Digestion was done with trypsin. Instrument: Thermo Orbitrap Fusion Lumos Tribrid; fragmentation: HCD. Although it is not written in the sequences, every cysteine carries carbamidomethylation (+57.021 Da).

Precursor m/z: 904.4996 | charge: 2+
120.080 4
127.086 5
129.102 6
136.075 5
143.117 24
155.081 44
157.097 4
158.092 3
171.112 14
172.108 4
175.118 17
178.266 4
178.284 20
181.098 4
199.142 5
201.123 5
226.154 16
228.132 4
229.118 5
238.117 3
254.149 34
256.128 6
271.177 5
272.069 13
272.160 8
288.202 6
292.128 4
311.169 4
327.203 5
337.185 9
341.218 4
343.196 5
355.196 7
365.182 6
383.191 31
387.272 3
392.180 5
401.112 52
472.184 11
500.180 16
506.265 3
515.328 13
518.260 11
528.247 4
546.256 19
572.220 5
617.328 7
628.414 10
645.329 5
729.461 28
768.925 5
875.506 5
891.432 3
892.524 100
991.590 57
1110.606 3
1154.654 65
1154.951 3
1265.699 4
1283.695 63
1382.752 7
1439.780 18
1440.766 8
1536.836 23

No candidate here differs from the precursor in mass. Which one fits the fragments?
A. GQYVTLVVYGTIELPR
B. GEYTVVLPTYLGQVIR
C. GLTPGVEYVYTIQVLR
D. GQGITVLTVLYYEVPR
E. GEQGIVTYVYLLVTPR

Select C (GLTPGVEYVYTIQVLR). The matched b and y ions number 2 for A, 4 for B, 16 for C, 2 for D and 2 for E.

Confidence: near certain, 99%
Fragment matches:
ion	m/z
internal PG-CO	127.086
internal GV-CO	129.102
imm(Y)	136.075
a_2	143.117
internal PG	155.081
internal GV	157.097
y_1-NH3	158.092
b_2	171.112
y_1	175.118
internal VE-CO	201.123
internal QV	228.132
internal VE	229.118
internal TPG-H2O	238.117
b_3-H2O	254.149
internal TPG	256.128
y_2-NH3	271.177
b_3	272.160
y_2	288.202
internal IQV	341.218
internal TIQ	343.196
internal TPGV	355.196
internal PGVE	383.191
y_3	387.272
internal VEY	392.180
y_4	515.328
internal PGVEY	546.256
y_5	628.414
y_6	729.461
y_13 2+	768.925
y_7-NH3	875.506
y_7	892.524
y_8	991.590
y_9	1154.654
y_10-H2O	1265.699
y_10	1283.695
y_11	1382.752
y_12	1439.780
y_13	1536.836